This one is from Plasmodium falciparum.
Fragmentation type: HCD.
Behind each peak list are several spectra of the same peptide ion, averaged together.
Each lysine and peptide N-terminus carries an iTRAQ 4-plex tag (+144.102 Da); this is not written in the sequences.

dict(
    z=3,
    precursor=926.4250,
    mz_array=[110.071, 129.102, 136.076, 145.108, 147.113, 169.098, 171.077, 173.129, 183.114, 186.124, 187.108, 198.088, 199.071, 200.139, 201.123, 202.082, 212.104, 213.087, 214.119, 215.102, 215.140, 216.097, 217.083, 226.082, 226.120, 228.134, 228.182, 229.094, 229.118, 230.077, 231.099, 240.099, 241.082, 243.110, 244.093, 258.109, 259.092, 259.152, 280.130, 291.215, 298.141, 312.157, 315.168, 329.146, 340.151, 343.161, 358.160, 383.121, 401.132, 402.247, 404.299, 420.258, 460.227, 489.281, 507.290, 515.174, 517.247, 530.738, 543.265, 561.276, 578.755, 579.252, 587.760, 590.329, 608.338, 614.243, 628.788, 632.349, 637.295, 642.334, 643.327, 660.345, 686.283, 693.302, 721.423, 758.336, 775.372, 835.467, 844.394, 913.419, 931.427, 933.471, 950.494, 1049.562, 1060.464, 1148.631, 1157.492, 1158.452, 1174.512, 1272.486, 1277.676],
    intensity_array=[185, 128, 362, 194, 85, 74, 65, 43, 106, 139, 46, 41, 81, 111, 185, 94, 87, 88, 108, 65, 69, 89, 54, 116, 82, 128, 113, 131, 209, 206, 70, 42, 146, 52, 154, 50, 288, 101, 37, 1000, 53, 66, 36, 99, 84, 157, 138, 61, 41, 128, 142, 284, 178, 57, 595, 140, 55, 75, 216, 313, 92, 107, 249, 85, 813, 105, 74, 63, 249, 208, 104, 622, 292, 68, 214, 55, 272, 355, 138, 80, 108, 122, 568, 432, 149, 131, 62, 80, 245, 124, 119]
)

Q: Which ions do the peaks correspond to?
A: 291.215 [y_1], 420.258 [y_2], 507.290 [y_3], 608.338 [y_4], 721.423 [y_5], 835.467 [y_6], 950.494 [y_7], 1049.562 [y_8], 1148.631 [y_9], 1277.676 [y_10], 259.152 [b_1], 460.227 [b_3], 561.276 [b_4], 660.345 [b_5], 775.372 [b_6], 1158.452 [b_9], 1272.486 [b_10], 402.247 [y_2-H2O], 489.281 [y_3-H2O], 590.329 [y_4-H2O], 933.471 [y_7-NH3], 543.265 [b_4-H2O], 642.334 [b_5-H2O], 844.394 [b_7-H3PO4], 931.427 [b_8-H3PO4], 1060.464 [b_9-H3PO4], 1174.512 [b_10-H3PO4], 632.349 [a_5], 173.129 [int TV-CO], 183.114 [int TV-H2O], 186.124 [int NV-CO], 187.108 [int VD-CO], 198.088 [int NT-H2O], 199.071 [int SE-H2O], 200.139 [int NL-CO], 201.123 [int TV], 202.082 [int SN], 214.119 [int NV], 215.102 [int VD], 215.140 [int LT], 216.097 [int NT], 217.083 [int SE], 226.082 [int EN-H2O], 228.134 [int NL], 229.118 [int VE], 230.077 [int DN], 231.099 [int EE-CO], 241.082 [int EE-H2O], 244.093 [int EN], 259.092 [int EE], 315.168 [int NTV], 329.146 [int VDN], 340.151 [int VEE-H2O], 343.161 [int ENV], 358.160 [int VEE], 145.108 [cleaved tag], 643.327 [b_5-H2O isotope]

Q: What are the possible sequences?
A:
  NSNTVDS[+79.9663]SENVEEVVDNLTSEK [85%]
  NSNTVDSS[+79.9663]ENVEEVVDNLTSEK [15%]
The site of the modification is ambiguous.

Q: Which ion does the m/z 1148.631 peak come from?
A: Ion: y_9. m/z: 1148.631. Corresponds to the last 9 residues (VVDNLTSEK), charge 1+.